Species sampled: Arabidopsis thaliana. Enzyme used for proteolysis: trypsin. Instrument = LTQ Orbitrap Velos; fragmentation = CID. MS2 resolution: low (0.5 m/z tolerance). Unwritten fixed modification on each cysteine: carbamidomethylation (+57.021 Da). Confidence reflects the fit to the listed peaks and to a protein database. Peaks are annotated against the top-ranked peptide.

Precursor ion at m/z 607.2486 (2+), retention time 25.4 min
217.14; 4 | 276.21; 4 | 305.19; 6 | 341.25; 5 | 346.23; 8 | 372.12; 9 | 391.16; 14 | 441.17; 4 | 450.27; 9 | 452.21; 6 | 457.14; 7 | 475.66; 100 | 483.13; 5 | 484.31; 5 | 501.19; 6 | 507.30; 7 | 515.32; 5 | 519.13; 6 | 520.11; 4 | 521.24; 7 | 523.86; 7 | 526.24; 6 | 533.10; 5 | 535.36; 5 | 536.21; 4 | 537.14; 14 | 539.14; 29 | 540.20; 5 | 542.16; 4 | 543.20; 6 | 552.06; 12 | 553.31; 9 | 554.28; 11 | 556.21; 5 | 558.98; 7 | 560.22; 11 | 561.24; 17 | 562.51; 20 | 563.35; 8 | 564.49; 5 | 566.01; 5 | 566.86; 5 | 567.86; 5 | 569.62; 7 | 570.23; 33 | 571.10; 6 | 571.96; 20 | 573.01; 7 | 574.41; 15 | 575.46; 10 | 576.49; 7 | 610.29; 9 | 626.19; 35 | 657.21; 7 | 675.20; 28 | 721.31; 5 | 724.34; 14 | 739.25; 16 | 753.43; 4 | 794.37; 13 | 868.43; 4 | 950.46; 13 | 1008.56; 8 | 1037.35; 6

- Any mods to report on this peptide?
  Yes (oxidation on M8).

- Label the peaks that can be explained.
  y3	305.19
y4	452.21
y5	539.14
y6	626.19
y7	739.25
y8	868.43
b2	217.14
b3	346.23
b6	675.20
b9	1037.35
y5-18	521.24
y7-18	721.31
b4-18	457.14
b5-18	570.23
b6-18	657.21
a5	560.22
y5 isotope	540.20
b5-18 isotope	571.10

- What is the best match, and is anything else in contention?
  SEEELSSM[Oxidation]QSA
Estimated probability: 0.99

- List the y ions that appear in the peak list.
  y3, y4, y5, y6, y7 and y8.

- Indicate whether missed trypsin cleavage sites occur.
  Missed cleavages: none.

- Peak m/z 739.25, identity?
  m/z 739.25 corresponds to y7, i.e. the last 7 residues (LSSMQSA), charge 1+.

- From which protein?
  (thale cress) hypothetical protein (AT9943_LOCUS7539, A0A7G2EAQ3), residues 294 to 304; the same sequence is also encoded elsewhere (other genes: 5).